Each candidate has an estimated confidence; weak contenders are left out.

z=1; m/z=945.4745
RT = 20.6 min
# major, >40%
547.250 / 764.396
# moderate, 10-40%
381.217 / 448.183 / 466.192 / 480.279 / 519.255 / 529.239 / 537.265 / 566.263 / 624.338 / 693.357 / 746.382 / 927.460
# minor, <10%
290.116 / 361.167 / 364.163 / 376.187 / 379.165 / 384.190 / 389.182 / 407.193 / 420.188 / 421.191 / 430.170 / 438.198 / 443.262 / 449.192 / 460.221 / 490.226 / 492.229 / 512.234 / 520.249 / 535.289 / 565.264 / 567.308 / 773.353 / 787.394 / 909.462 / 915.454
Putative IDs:
1) SAYGSVKAY | confident
Matched intensity: 72%; Bonds covered: 7 of 8; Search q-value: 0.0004
Fragment assignments: 764.396 [b8]; 547.250 [b6-H2O]; 693.357 [b7]; 381.217 [y3]; 448.183 [b5-H2O]; 624.338 [y6]; 927.460 [precursor-H2O]; 537.265 [a6]; 746.382 [b8-H2O]; 466.192 [b5]; 480.279 [y4]; 787.394 [y7]; 565.264 [b6]; 407.193 [int YGSV]; 567.308 [y5]; 379.165 [b4]; 449.192 [b5-H2O isotope]; 438.198 [a5]

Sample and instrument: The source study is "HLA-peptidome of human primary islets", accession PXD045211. Organism(s): Homo sapiens. Conditions of this sample: material: pancreatic islets; clinical group: non-diabetic donor; treatment: none (untreated); extract: HLA class I-bound peptides (W6/32 immunoprecipitation). Undigested sample; no protease applied. The instrument was timsTOF SCP.